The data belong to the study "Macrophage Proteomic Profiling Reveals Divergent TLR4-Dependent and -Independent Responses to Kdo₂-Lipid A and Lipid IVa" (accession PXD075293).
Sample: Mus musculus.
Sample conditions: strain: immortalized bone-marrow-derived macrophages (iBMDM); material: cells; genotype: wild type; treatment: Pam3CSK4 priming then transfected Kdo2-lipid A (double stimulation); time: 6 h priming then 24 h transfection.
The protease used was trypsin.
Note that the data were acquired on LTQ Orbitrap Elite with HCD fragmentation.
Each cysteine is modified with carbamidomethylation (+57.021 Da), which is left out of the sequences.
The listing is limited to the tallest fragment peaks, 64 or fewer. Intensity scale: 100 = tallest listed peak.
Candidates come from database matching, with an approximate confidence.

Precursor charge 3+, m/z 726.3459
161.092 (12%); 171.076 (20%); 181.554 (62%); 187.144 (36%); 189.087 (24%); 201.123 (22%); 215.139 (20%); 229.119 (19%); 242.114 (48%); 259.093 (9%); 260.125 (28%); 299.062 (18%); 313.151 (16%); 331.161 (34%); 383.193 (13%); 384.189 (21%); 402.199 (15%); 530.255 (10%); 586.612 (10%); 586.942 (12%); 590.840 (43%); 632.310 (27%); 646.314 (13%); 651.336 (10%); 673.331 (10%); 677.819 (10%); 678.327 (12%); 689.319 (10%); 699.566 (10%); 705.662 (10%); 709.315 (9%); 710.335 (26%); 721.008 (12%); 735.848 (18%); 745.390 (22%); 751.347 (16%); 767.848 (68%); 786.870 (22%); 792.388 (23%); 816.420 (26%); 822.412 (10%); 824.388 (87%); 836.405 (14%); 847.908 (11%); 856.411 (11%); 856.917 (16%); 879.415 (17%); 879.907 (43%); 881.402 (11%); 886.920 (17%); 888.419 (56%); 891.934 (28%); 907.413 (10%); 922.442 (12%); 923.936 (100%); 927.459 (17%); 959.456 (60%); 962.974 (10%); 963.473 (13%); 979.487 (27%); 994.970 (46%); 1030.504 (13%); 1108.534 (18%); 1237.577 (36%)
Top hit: TSAAAQLDELM[+15.9949]AHLSEM[+15.9949]QAK [0.99]
Intensity explained: 59% | Bond coverage: 11 of 19 | Source protein: Leupaxin (Lpxn, Q99N69) | Taxon: Mus musculus | Observed mass: 2176.016 Da
Assignments:
161.092 (12%) = a2; 171.076 (20%) = b2-H2O; 181.554 (62%) = ?; 187.144 (36%) = ?; 189.087 (24%) = b2; 201.123 (22%) = y2-NH3; 215.139 (20%) = ?; 229.119 (19%) = internal-LD; 242.114 (48%) = b3-H2O; 259.093 (9%) = ?; 260.125 (28%) = b3; 299.062 (18%) = ?; 313.151 (16%) = b4-H2O; 331.161 (34%) = b4; 383.193 (13%) = ?; 384.189 (21%) = b5-H2O; 402.199 (15%) = b5; 530.255 (10%) = b6; 586.612 (10%) = ?; 586.942 (12%) = ?; 590.840 (43%) = ?; 632.310 (27%) = ?; 646.314 (13%) = ?; 651.336 (10%) = ?; 673.331 (10%) = ?; 677.819 (10%) = ?; 678.327 (12%) = ?; 689.319 (10%) = ?; 699.566 (10%) = ?; 705.662 (10%) = ?; 709.315 (9%) = y6; 710.335 (26%) = y12++; 721.008 (12%) = ?; 735.848 (18%) = y13-CH4SO++; 745.390 (22%) = ?; 751.347 (16%) = ?; 767.848 (68%) = y13++; 786.870 (22%) = ?; 792.388 (23%) = y14-CH4SO++; 816.420 (26%) = ?; 822.412 (10%) = y7; 824.388 (87%) = y14++; 836.405 (14%) = ?; 847.908 (11%) = ?; 856.411 (11%) = ?; 856.917 (16%) = ?; 879.415 (17%) = y15-H2O++; 879.907 (43%) = y15-NH3++; 881.402 (11%) = ?; 886.920 (17%) = ?; 888.419 (56%) = y15++; 891.934 (28%) = y16-CH4SO++; 907.413 (10%) = b17-H2O++; 922.442 (12%) = ?; 923.936 (100%) = y16++; 927.459 (17%) = ?; 959.456 (60%) = y8; 962.974 (10%) = y18-CH4SO++; 963.473 (13%) = y18-CH4SO++ isotope; 979.487 (27%) = ?; 994.970 (46%) = y18++; 1030.504 (13%) = y9; 1108.534 (18%) = ?; 1237.577 (36%) = ?